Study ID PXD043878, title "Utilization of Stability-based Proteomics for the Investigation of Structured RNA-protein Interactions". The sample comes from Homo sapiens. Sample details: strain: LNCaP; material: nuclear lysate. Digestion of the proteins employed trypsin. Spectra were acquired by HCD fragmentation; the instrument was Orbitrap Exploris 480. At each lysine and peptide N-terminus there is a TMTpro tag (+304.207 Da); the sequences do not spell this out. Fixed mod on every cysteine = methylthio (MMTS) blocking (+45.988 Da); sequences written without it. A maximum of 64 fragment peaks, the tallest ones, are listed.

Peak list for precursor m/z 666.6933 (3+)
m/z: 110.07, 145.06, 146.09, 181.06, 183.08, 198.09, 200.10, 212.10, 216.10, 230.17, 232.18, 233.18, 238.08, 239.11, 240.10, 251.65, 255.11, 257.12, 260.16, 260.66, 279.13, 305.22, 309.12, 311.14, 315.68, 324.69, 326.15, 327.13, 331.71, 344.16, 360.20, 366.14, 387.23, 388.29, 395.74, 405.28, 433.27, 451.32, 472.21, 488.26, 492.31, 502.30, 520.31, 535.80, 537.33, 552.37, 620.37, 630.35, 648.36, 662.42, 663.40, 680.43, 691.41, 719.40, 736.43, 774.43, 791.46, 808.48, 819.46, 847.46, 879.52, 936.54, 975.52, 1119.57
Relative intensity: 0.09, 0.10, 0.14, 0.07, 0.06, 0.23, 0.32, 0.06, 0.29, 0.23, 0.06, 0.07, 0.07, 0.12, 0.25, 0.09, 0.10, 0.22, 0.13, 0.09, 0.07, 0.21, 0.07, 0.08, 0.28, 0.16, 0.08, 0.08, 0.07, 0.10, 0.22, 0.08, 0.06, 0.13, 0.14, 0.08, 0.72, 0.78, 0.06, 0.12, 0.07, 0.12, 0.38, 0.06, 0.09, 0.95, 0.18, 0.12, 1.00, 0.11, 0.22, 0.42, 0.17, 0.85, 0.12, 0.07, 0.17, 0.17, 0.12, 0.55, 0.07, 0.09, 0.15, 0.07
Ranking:
* QSQAQQSGAQQTK (very strong, 99%)
PTMs: only the fixed ones; Elemental formula: C70[13C]14H142N22[15N]4O29; Calculated mass: 1997.0787 Da; Share of listed intensity explained: 73%; Bonds covered: 12 of 12; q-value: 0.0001; Species: Homo sapiens; Specificity: one end was not made by the enzyme; Residues whose order the peaks leave open: none
Ions assigned: 451.32 y1, 552.37 y2, 680.43 y3, 808.48 y4, 879.52 y5, 936.54 y6, 433.27 b1, 520.31 b2, 648.36 b3, 719.40 b4, 847.46 b5, 975.52 b6, 1119.57 b8, 662.42 y3-H2O, 663.40 y3-NH3, 331.71 y3-H2O++, 791.46 y4-NH3, 395.74 y4-H2O++, 502.30 b2-H2O, 630.35 b3-H2O, 405.28 a1, 492.31 a2, 620.37 a3, 691.41 a4, 819.46 a5, 145.06 internal-SG, 198.09 internal-SQ-H2O, 200.10 internal-QA, 216.10 internal-SQ, 257.12 internal-QQ, 326.15 internal-QQS-H2O, 344.16 internal-QQS, 305.22 cleaved tag